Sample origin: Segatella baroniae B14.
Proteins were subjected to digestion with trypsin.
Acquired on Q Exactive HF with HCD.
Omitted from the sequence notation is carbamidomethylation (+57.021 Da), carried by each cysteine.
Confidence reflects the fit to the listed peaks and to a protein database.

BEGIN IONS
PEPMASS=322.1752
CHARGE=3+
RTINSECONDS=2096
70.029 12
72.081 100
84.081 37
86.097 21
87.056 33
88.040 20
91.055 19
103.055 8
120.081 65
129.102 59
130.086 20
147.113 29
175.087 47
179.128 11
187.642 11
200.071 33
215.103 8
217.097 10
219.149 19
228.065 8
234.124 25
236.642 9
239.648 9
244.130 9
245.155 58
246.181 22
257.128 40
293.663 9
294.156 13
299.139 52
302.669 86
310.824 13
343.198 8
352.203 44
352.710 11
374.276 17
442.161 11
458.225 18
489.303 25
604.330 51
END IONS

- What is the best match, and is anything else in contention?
  NFVDDKVK
Match confidence: very strong

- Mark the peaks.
  72.081: Imm-V, 302.669: y5++, 120.081: Imm-F, 129.102: y1-H2O, 245.155: y4++, 604.330: y5, 352.203: y6++, 84.081: Imm-K-NH3, 87.056: a1, 147.113: y1, 489.303: y4, 234.124: a2, 246.181: y2, 88.040: Imm-D, 130.086: y1-NH3, 458.225: internal VDDK, 374.276: y3, 294.156: y5-NH3++, 187.642: y3++, 179.128: y3-NH3++, 293.663: y5-H2O++, 236.642: y4-NH3++, 244.130: internal DK, 215.103: internal VD, 343.198: y6-H2O++

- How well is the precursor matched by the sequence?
  The expected m/z is 322.1748, making the error +1.3 ppm.